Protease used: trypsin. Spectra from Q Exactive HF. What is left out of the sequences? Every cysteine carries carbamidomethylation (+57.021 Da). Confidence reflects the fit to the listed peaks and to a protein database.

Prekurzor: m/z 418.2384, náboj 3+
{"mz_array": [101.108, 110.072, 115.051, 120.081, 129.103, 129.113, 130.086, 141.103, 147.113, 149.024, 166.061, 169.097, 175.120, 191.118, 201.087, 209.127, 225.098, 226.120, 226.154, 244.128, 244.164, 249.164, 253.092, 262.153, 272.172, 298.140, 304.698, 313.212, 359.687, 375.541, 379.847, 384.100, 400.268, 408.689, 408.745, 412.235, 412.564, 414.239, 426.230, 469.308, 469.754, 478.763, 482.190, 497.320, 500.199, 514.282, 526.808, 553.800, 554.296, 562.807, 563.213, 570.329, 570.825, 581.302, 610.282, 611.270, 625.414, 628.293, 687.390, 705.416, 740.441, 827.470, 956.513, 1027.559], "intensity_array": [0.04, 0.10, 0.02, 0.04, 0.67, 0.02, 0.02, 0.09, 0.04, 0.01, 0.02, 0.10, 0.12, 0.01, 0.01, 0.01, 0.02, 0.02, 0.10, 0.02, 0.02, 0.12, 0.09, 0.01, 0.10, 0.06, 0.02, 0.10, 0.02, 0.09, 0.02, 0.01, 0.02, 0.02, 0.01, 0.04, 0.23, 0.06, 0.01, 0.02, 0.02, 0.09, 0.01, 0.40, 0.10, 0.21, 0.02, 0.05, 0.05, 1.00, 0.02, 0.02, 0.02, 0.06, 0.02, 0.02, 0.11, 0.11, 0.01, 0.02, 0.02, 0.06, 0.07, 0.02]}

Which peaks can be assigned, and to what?
y1 = 175.120 | y2 = 272.172 | y3 = 400.268 | y4 = 497.320 | y4++ = 249.164 | y5 = 625.414 | y5++ = 313.212 | y6 = 740.441 | y7 = 827.470 | y7++ = 414.239 | y8 = 956.513 | y8++ = 478.763 | y9 = 1027.559 | y9++ = 514.282 | y10++ = 562.807 | y10+++ = 375.541 | b2 = 226.154 | b4 = 426.230 | b6 = 628.293 | y5-NH3++ = 304.698 | y8-H2O++ = 469.754 | y10-H2O++ = 553.800 | y10-NH3++ = 554.296 | b2-NH3 = 209.127 | b6-H2O = 610.282 | b6-NH3 = 611.270 | a1 = 101.108 | precursor-H2O+++ = 412.235 | precursor-NH3+++ = 412.564 | int PA-CO = 141.103 | int PA = 169.097 | int AE = 201.087 | int DK = 244.128 | int PAE = 298.140 | int PAESD = 500.199 | immonium R = 129.113

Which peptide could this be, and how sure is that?
KPAESDKPKPR, probability 99%